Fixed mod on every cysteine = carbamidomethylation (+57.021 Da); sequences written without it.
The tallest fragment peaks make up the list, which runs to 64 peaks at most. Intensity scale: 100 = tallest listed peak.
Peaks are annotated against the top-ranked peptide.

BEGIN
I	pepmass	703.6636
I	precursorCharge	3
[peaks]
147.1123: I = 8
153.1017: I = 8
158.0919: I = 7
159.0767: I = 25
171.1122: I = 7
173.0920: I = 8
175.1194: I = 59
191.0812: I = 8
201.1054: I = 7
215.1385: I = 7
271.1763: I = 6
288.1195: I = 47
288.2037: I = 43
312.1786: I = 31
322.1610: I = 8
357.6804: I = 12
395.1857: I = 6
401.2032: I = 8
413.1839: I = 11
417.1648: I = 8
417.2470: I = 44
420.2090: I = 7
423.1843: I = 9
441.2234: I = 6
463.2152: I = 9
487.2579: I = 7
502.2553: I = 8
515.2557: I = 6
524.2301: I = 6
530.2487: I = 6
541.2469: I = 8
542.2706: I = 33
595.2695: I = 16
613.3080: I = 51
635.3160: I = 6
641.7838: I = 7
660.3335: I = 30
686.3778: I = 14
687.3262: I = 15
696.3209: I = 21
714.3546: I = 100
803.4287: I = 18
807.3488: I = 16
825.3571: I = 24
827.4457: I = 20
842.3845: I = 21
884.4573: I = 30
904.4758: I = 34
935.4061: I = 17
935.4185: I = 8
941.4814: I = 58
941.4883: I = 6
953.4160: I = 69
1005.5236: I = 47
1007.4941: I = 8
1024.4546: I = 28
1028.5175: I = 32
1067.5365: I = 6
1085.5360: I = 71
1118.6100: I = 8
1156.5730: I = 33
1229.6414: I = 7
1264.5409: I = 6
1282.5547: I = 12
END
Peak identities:
175.1194: y1 +R
312.1786: y2 +H
441.2234: y3 +E
542.2706: y4 +T
613.3080: y5 +A
714.3546: y6 +T
357.6804: y6^2+
827.4457: y7 +L
884.4573: y8 +G
941.4814: y9 +G
1028.5175: y10 +S
1085.5360: y11 +G
1156.5730: y12 +A
423.1843: b4
524.2301: b5 +T
595.2695: b6 +A
696.3209: b7 +T
825.3571: b8 +E
413.1839: b8^2+
953.4160: b9 +Q
1024.4546: b10 +A
541.2469: b11^2+ +G
1282.5547: b14 +SGG
641.7838: b14^2+
158.0919: y1-NH3
1067.5365: y11-H2O
807.3488: b8-H2O
935.4061: b9-H2O
1264.5409: b14-H2O
201.1054: a2
395.1857: a4
171.1122: internal GL
173.0920: internal TA
215.1385: internal LT
Top candidate: PMGHTATEQAGSGGLTATEHR
Reliability: firm, 99%
Calculated mass: 2107.9705 Da; Mass error: -0.7 ppm; Matched intensity: 64%; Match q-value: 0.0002; Source protein: Protease 3 (ptrA1, A0ABY3YYB7); Location: 2-22

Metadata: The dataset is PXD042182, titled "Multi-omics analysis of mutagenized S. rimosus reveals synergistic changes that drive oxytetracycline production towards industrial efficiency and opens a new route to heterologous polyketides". The analysed material came from Streptomyces rimosus subsp. rimosus. Experimental condition: material: cells. The enzyme used for digestion was trypsin. Instrument for these spectra: Q Exactive HF. Peaks come from MaxQuant's processed lists, in which most multiply charged fragments are given as 1+.